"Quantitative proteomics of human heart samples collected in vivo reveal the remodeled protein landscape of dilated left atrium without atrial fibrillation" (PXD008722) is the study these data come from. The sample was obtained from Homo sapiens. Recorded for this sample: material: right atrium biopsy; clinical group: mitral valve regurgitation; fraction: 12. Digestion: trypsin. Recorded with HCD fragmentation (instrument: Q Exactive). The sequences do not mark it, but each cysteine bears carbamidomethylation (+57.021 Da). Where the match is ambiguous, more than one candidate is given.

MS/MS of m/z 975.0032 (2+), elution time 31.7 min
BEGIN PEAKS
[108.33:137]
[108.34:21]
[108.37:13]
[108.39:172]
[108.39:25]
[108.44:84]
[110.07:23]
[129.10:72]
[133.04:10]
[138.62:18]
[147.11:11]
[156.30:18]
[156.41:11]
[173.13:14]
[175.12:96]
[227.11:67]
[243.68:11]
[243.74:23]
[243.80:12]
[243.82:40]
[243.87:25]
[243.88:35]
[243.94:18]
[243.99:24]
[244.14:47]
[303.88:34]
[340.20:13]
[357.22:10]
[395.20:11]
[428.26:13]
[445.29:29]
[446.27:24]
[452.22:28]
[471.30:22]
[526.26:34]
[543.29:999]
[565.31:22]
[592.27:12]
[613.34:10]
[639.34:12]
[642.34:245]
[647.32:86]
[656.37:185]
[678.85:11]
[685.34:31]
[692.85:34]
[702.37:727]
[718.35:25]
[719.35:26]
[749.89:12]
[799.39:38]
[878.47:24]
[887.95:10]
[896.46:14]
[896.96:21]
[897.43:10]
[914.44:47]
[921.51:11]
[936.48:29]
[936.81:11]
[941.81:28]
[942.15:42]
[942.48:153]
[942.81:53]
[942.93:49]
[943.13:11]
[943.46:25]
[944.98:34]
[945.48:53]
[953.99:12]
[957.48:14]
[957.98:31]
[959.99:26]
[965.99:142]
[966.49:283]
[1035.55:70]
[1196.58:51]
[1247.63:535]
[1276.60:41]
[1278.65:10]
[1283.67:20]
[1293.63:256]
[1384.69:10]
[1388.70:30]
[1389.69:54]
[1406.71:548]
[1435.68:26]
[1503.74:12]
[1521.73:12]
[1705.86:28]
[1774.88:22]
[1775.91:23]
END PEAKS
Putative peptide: SRIADLPPANPDHIGGYR
Certainty: secure, 99%
Molecular formula: C85H133N27O26 | Precursor mass error: +0.2 ppm | Bonds covered: 13 of 17 | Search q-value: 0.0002 | Protein match: Electrogenic aspartate/glutamate antiporter SLC25A12, mitochondrial (SLC25A12, O75746) | Protein's organism: Homo sapiens | Precursor neutral mass: 1947.992 Da
Matched peaks: y1 at 175.12, y3 at 395.20, y4 at 452.22, y5 at 565.31, y6 at 702.37, y8 at 914.44, y11 at 1196.58, y12 at 1293.63, y12(2+) at 647.32, y13 at 1406.71, y14 at 1521.73, y16 at 1705.86, b2 at 244.14, b3 at 357.22, b4 at 428.26, b5 at 543.29, b6 at 656.37, b9 at 921.51, b10 at 1035.55, b12 at 1247.63, b13 at 1384.69, b13(2+) at 692.85, b17 at 1774.88, b17(2+) at 887.95, y6-NH3 at 685.34, y12-NH3 at 1276.60, y13-H2O at 1388.70, y13-NH3 at 1389.69, y14-H2O at 1503.74, b2-NH3 at 227.11, b3-NH3 at 340.20, b5-NH3 at 526.26, b6-NH3 at 639.34, precursor-H2O(2+) at 965.99, precursor-NH3(2+) at 966.49, internal-PPANPD at 592.27, H immonium at 110.07